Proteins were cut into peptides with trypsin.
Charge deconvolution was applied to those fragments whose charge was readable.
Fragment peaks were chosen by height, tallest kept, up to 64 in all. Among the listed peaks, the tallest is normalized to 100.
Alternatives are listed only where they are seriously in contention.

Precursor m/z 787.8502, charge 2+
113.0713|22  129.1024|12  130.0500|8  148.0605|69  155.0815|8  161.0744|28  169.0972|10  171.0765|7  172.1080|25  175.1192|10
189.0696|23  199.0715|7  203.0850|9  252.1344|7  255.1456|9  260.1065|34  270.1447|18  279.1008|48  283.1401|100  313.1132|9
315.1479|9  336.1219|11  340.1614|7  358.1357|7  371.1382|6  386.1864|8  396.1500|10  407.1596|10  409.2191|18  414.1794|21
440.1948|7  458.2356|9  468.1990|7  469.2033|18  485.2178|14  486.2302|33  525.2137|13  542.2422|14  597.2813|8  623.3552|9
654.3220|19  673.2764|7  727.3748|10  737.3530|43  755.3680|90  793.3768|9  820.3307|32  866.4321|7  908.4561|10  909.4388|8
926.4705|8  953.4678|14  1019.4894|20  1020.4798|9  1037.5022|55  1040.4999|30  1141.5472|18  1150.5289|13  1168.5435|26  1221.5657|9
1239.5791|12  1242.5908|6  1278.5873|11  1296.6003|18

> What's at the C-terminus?
Glutamate, i.e. E.

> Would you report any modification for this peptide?
No, none.

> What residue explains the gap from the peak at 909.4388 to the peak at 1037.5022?
Measured gap 128.0634 versus residue mass 128.0586: a match to glutamine (Q).

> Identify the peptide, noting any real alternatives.
KGGNEPATPGQMAGME
Confidence in the match: confident, 99%
Other contenders: -

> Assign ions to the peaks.
* 148.06 = y1
* 279.10 = y2
* 336.12 = y3
* 407.16 = y4
* 820.33 = y8
* 486.23 = b5
* 654.32 = b7
* 755.37 = b8
* 909.44 = b10
* 1037.50 = b11
* 1168.54 = b12
* 1239.58 = b13
* 1296.60 = b14
* 130.05 = y1-H2O
* 169.10 = b2-NH3
* 340.16 = b4-NH3
* 469.20 = b5-NH3
* 737.35 = b8-H2O
* 1019.49 = b11-H2O
* 1020.48 = b11-NH3
* 1150.53 = b12-H2O
* 1221.57 = b13-H2O
* 1278.59 = b14-H2O
* 458.24 = a5
* 727.37 = a8
* 155.08 = internal PG
* 161.07 = internal GM-CO
* 189.07 = internal GM
* 203.09 = internal MA
* 252.13 = internal PAT-H2O
* 260.11 = internal QM
* 270.14 = internal PAT
* 283.14 = internal PGQ
* 358.14 = internal GGNE
* 414.18 = internal PGQM
* 485.22 = internal PGQMA
* 542.24 = internal PGQMAG

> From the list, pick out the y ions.
y1, y2, y3, y4 and y8.

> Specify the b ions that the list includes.
b5, b7, b8, b10, b11, b12, b13 and b14.